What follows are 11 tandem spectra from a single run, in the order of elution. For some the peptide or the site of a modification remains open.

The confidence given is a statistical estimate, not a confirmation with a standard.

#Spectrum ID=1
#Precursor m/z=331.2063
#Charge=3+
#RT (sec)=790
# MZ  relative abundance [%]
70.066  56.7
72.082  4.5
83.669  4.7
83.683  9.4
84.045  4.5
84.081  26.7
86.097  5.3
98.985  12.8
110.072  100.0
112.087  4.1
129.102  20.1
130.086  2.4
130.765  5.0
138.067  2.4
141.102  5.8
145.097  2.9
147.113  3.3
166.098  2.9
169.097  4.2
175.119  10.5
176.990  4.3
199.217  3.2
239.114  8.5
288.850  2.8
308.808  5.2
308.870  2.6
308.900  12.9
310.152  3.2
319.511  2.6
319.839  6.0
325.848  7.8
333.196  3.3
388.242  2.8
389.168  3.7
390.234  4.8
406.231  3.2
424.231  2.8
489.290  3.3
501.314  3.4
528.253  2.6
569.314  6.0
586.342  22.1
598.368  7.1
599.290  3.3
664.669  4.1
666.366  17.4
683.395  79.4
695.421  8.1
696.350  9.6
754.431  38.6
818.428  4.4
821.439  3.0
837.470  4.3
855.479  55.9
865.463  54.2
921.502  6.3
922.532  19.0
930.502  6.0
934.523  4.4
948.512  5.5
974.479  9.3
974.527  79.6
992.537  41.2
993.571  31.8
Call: KAPPPTRPK (probable, 90%)
Ions assigned:
imm. P: 70.066
imm. K-NH3: 84.081
imm. R-NH3: 112.087
y_1-H2O+: 129.102
y_1-NH3+: 130.086
y_1+: 147.113
y_4+: 501.314
y_5+: 598.368
y_6+: 695.421
Likely also present: HTAPPTGRR/3 at m/z 331.52, with y_1+ 175.119, b_2+ 239.114, b_3+ 310.152, y_3+ 388.242, y_4+ 489.290, y_5+ 586.342, y_6+ 683.395, y_7+ 754.431, b_8+ 818.428, y_8+ 855.479

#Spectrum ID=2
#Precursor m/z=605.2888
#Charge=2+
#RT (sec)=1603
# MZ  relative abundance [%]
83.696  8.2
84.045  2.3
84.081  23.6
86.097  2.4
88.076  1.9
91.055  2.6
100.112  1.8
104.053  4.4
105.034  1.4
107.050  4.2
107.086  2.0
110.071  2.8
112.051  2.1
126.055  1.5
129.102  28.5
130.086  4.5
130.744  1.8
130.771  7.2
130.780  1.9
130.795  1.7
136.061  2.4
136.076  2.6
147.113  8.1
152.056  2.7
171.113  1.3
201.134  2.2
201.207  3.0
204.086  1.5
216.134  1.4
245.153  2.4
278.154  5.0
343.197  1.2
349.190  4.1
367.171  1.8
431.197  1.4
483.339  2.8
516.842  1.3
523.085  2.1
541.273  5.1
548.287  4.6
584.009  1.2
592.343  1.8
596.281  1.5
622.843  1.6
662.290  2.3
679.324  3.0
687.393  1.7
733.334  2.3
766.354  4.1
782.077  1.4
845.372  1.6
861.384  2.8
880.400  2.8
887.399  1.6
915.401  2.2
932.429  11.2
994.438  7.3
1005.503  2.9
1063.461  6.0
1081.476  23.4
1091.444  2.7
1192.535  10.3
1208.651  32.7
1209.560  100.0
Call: KSNNSMAQAMK (secure, 99%)
Ions assigned:
imm. Q-NH3: 84.045
imm. K-NH3: 84.081
imm. M: 104.053
y_1-H2O+: 129.102
y_1-NH3+: 130.086
y_1+: 147.113
b_2+: 216.134
y_2+: 278.154
y_3+: 349.190
b_7++: 367.171
b_8++: 431.197
y_5+: 548.287
precursor-H2O++: 596.281
b_6+: 662.290
y_6+: 679.324
b_7+: 733.334
y_7+: 766.354
b_8+: 861.384
y_8+: 880.400
b_9-NH3+: 915.401
b_9+: 932.429
y_9+: 994.438
b_10+: 1063.461
y_10+: 1081.476

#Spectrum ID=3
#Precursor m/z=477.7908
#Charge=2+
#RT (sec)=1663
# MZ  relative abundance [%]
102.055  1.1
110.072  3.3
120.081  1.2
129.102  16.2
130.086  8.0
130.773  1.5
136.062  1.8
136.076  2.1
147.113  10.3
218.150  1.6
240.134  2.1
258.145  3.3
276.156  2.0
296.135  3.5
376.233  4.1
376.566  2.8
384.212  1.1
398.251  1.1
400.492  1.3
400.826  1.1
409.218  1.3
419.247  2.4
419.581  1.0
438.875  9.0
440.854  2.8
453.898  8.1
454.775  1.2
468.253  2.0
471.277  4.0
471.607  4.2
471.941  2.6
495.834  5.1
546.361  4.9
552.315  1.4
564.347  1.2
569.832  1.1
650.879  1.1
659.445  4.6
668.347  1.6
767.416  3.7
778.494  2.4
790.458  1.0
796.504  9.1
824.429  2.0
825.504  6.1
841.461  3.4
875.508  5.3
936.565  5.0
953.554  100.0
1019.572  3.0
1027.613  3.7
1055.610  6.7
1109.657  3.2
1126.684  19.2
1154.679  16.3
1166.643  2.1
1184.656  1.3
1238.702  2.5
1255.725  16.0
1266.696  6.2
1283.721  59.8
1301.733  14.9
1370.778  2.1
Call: GTHLSLKAK (probable, 90%)
Ions assigned:
imm. H: 110.072
y_1-H2O+: 129.102
y_1-NH3+: 130.086
y_1+: 147.113
y_2+: 218.150
b_3+: 296.135
b_4+: 409.218
y_5+: 546.361
y_6+: 659.445
y_7-H2O+: 778.494
b_8-H2O+: 790.458
y_7+: 796.504

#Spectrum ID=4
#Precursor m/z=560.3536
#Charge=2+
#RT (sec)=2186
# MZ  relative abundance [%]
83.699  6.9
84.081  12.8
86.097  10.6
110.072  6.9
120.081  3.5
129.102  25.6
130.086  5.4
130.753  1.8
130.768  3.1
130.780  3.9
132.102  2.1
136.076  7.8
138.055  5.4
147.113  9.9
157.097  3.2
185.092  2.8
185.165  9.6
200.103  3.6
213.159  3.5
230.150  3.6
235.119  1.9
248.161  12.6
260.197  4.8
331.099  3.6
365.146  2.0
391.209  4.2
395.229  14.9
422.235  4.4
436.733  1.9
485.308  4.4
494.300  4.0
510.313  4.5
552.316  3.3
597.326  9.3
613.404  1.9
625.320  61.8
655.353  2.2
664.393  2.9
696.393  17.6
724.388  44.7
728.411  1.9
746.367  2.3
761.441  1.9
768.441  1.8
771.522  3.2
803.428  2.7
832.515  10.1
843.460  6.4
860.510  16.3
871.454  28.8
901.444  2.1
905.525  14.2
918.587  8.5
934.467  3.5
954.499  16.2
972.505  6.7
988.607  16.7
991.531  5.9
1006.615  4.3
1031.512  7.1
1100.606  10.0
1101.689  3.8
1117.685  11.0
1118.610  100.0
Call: RPKQPGPVKL (probable, 90%)
Ions assigned:
imm. K-NH3: 84.081
imm. L/I: 86.097
y_1+: 132.102
y_2+: 260.197
b_4+: 510.313
b_6+: 664.393
b_7+: 761.441
a_8+: 832.515
b_8+: 860.510
b_9+: 988.607
Likely also present: RAYPHVFTK/2 at m/z 559.81, with y_1+ 147.113, y_2+ 248.161, b_3+ 391.209, y_3+ 395.229, y_4+ 494.300, b_5+ 625.320, b_6+ 724.388, y_6+ 728.411, b_7+ 871.454, b_8+ 972.505

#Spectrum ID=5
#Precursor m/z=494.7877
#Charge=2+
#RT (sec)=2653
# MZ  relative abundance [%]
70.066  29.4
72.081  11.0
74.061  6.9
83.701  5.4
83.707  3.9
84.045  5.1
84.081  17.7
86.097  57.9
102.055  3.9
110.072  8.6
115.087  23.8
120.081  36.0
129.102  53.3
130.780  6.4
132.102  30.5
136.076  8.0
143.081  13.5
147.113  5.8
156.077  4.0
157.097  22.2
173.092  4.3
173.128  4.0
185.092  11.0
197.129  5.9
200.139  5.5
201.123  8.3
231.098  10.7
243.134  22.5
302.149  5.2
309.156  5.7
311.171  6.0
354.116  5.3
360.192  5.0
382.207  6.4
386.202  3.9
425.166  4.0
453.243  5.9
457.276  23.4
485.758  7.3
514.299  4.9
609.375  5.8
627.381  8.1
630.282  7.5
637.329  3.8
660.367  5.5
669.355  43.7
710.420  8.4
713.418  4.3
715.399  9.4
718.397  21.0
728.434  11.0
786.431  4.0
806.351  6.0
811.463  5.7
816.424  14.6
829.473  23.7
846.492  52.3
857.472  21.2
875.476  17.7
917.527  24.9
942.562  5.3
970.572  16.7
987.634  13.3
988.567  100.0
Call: AAKDKLTEL (secure, 99%)
Ions assigned:
imm. T: 74.061
imm. E-H2O: 84.045
imm. K-NH3: 84.081
imm. L/I: 86.097
imm. E: 102.055
a_2+: 115.087
y_1+: 132.102
b_2+: 143.081
b_4-NH3++: 185.092
y_2-H2O+: 243.134
b_4+: 386.202
b_5+: 514.299
b_6-H2O+: 609.375
b_6+: 627.381
b_7-H2O+: 710.420
y_6+: 718.397
b_7+: 728.434
y_7-NH3+: 829.473
y_7+: 846.492
b_8+: 857.472
y_8+: 917.527
precursor+: 988.567

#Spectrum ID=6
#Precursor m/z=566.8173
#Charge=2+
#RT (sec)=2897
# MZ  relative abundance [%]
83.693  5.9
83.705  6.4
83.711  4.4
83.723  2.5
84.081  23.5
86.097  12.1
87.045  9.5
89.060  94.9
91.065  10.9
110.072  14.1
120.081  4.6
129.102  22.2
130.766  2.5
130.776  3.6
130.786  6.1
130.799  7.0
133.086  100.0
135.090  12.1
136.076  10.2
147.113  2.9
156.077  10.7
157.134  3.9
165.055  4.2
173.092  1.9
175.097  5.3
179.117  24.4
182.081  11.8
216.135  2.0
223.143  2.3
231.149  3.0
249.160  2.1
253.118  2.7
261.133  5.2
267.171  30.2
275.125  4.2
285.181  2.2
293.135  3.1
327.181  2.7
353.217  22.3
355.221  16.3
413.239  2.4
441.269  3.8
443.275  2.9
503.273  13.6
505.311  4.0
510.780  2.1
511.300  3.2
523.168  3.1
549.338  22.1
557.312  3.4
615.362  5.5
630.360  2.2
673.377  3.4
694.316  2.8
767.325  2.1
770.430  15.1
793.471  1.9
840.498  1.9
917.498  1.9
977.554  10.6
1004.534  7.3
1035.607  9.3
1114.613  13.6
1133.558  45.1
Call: KSFPGIPLHH (probable, 90%)
Ions assigned:
imm. K-NH3: 84.081
imm. L/I: 86.097
imm. H: 110.072
imm. F: 120.081
y_1+: 156.077
b_2+: 216.135
y_2-H2O+: 275.125
y_2+: 293.135
y_4+: 503.273
b_6+: 630.360
y_6+: 673.377
y_7+: 770.430
b_8+: 840.498
y_8+: 917.498
b_9+: 977.554
y_9+: 1004.534

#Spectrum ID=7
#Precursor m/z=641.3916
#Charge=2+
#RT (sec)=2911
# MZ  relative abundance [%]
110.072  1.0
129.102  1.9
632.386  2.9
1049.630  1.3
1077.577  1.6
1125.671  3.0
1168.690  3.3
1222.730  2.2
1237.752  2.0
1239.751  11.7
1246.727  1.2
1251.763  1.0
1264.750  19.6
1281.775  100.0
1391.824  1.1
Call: RPRPSSVLRTL (uncertain, 60%)
Ions assigned:
precursor-H2O++: 632.386
b_9+: 1049.630
y_10+: 1125.671
precursor+: 1281.775

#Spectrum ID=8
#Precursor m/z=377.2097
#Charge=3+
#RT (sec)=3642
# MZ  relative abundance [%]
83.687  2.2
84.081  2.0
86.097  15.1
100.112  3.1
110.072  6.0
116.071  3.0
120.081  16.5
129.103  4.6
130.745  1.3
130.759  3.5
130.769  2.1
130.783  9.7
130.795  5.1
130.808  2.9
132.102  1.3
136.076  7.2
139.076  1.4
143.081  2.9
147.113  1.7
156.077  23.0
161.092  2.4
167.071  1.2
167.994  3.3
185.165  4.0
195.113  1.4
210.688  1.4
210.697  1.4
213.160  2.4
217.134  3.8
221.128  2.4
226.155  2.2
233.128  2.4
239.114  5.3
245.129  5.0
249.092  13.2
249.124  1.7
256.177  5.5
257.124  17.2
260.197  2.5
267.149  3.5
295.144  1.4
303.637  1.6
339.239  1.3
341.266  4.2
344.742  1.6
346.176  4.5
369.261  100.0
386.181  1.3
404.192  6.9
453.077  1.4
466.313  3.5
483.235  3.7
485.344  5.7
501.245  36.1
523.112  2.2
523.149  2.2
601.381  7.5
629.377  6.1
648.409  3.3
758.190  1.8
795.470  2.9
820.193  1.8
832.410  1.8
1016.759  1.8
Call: RVLPYPFTH (secure, 99%)
Ions assigned:
imm. L/I: 86.097
imm. H: 110.072
b_2-NH3++: 120.081
imm. Y: 136.076
y_1+: 156.077
int(VL-CO): 185.165
int(VL): 213.160
int(PF-CO): 217.134
int(FT-CO): 221.128
y_2-H2O+: 239.114
int(PF): 245.129
int(FT): 249.124
b_2+: 256.177
y_2+: 257.124
a_3+: 341.266
int(PFT): 346.176
b_3+: 369.261
y_3-H2O+: 386.181
y_3+: 404.192
b_4+: 466.313
y_4-H2O+: 483.235
y_4+: 501.245
a_5+: 601.381
b_5+: 629.377

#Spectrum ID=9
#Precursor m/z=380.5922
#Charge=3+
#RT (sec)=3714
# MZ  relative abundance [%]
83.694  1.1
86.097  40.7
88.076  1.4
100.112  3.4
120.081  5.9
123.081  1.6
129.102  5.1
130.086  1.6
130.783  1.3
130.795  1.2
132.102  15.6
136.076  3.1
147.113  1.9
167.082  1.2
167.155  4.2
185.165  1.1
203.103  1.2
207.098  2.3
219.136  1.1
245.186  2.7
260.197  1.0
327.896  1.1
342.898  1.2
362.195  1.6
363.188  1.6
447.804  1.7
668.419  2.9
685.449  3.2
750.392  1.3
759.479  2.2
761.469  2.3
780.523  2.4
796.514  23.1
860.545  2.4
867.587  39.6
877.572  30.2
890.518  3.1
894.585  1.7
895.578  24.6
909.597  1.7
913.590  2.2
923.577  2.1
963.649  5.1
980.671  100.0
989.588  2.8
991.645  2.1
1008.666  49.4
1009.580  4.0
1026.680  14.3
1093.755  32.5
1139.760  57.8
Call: RIRLEKVLL (secure, 98%)
Ions assigned:
imm. L/I: 86.097
y_1+: 132.102
y_2+: 245.186
b_5+: 668.419
b_6+: 796.514
a_7+: 867.587
b_7-H2O+: 877.572
b_7+: 895.578
a_8+: 980.671
b_8-NH3+: 991.645
b_8+: 1008.666
precursor+: 1139.760

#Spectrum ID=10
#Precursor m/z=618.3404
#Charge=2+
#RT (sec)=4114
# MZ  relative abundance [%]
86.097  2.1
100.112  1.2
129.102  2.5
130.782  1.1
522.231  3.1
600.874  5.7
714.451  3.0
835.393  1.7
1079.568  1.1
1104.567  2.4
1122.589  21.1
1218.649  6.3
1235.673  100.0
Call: RSYDEAILRL (probable, 90%)
Ions assigned:
imm. L/I: 86.097
b_4+: 522.231
y_6+: 714.451
b_7+: 835.393
y_9+: 1079.568
b_9+: 1104.567
precursor+: 1235.673

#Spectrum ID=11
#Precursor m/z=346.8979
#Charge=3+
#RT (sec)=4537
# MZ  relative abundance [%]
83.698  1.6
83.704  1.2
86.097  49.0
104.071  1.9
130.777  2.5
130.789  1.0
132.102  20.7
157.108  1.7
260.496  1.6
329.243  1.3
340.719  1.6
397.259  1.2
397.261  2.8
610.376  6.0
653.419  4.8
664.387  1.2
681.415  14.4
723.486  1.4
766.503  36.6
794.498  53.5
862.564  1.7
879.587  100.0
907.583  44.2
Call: RPSLRALLL (secure, 98%)
Ions assigned:
imm. L/I: 86.097
y_1+: 132.102
b_5+: 610.376
a_6+: 653.419
b_6-NH3+: 664.387
b_6+: 681.415
a_7+: 766.503
b_7+: 794.498
a_8+: 879.587
b_8+: 907.583

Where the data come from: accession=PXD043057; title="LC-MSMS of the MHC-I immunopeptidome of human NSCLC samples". organism=Homo sapiens. The peptides were not produced by a protease digestion step. Instrument of acquisition: orbitrap.